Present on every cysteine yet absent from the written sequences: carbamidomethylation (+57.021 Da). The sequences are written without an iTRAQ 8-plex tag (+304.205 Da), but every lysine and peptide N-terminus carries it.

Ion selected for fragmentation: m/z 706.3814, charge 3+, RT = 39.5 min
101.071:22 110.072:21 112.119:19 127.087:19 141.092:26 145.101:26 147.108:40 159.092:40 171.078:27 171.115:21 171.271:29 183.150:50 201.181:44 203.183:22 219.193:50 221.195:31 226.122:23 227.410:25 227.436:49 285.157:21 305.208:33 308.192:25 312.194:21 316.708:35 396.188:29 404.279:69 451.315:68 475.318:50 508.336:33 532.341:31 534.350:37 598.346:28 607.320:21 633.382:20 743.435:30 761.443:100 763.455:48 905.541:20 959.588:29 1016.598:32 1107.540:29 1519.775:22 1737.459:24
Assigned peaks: 761.44: b5, 404.28: b1, 451.32: y1, 475.32: b2, 159.09: immonium W, 534.35: y2-64, 305.21: tag ion, 532.34: b3, 743.44: b5-18, 598.35: y2, 1519.78: b11, 101.07: immonium Q, 633.38: b4
Sequence: VAGTQPITCTWM[Oxidation]K (prob. 0.99)
Molecular formula: C79[13C]14H153N23[15N]2O26S2
Error: -2.2 ppm
From protein: Myosin light chain kinase, smooth muscle (MYLK, A0A452ET89)
Residues: 1242-1254
Species: Capra hircus
Observed mass: 2116.122 Da
Order taken from the database: P6-W11

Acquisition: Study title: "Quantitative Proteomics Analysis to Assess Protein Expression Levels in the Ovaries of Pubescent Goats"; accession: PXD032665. This sample is of Capra hircus origin. Sample conditions: strain: Anhui white goat; material: ovary; itraq mix: prepubertal and pubertal ovaries. The protease used was trypsin. The spectra were recorded on Q Exactive HF.